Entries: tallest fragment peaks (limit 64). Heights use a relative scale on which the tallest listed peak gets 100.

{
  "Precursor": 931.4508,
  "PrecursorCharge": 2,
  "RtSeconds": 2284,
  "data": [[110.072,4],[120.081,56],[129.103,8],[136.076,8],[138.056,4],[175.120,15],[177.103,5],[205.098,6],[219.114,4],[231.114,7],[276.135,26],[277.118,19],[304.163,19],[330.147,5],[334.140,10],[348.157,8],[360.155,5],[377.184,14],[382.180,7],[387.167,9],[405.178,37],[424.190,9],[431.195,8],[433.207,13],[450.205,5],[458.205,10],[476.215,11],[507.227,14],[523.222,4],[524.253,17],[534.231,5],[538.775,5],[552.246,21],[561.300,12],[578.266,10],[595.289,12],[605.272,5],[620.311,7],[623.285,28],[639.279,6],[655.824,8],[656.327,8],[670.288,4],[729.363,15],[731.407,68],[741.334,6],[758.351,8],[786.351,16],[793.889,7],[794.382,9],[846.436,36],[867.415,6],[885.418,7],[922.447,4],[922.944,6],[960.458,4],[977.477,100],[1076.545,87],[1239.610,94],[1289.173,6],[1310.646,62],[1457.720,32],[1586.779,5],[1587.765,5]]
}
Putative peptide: AGFEFAYVMDGLKEER
Reliability: 99%
Elemental formula: C84H124N20O26S | Monoisotopic mass: 1860.8716 Da | Error: +8.3 ppm | Matched intensity: 88% | Backbone bonds with an ion: 13 of 15 | Neutral mass: 1860.887 Da | Residues the ladder does not order: A1-G2, G11-L12
Fragment annotation:
120.081	immonium F
136.076	immonium Y
175.120	y(1)
177.103	int(GF-CO)
205.098	int(GF)
219.114	int(FA)
276.135	b(3)
277.118	int(FE)
304.163	y(2)
330.147	int(EFA-H2O)
334.140	int(GFE)
348.157	int(EFA)
377.184	a(4)
382.180	int(FAY)
387.167	b(4)-H2O
405.178	b(4)
424.190	int(FEF)
433.207	y(3)
524.253	a(5)
534.231	b(5)-H2O
538.775	y(9)^2
552.246	b(5)
561.300	y(4)
595.289	a(6)
605.272	b(6)-H2O
620.311	y(10)^2
623.285	b(6)
655.824	y(11)^2
656.327	y(11)^2 isotope
729.363	y(12)^2
731.407	y(6)
758.351	a(7)
786.351	b(7)
793.889	y(13)^2
846.436	y(7)
867.415	y(14)^2
885.418	b(8)
922.447	prec-H2O^2
922.944	prec-NH3^2
960.458	y(8)-NH3
977.477	y(8)
1076.545	y(9)
1239.610	y(10)
1310.646	y(11)
1457.720	y(12)

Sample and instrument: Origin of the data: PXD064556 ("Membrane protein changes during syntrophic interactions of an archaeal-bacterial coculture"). Species in the dataset: Nitratidesulfovibrio vulgaris str. Hildenborough and Methanococcus maripaludis S2. Sample conditions: material: whole cells; medium: CCMA medium, anaerobic, 37 °C; time: stationary phase. The digesting enzyme was trypsin. Fragmentation: HCD; instrument: Orbitrap Exploris 480.